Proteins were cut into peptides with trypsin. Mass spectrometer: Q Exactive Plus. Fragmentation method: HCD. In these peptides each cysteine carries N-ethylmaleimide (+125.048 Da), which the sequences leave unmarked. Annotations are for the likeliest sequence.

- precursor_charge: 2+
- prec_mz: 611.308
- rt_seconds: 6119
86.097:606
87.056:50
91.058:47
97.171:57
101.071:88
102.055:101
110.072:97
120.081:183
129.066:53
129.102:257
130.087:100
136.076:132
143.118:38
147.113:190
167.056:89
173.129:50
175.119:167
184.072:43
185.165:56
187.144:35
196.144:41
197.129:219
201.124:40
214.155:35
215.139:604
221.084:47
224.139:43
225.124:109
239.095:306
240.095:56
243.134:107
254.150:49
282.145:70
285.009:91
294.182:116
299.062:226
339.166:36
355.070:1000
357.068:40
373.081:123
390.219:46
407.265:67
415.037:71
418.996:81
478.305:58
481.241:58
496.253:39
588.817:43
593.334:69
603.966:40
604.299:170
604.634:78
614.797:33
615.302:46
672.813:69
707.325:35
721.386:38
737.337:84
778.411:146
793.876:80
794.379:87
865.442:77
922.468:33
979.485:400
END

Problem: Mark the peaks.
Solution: 86.097 immonium L/I | 101.071 immonium Q | 102.055 a_1 | 120.081 immonium F | 129.102 y_1-H2O | 130.087 y_1-NH3 | 147.113 y_1 | 215.139 a_2 | 225.124 b_2-H2O | 243.134 b_2 | 282.145 b_3-H2O | 294.182 y_2 | 339.166 b_4-H2O | 407.265 y_3 | 478.305 y_4 | 481.241 y_10-H2O++ | 593.334 y_5 | 721.386 y_6 | 778.411 y_7 | 865.442 y_8 | 922.468 y_9 | 979.485 y_10

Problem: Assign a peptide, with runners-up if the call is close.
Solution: EIGGSGQDALFK - 99%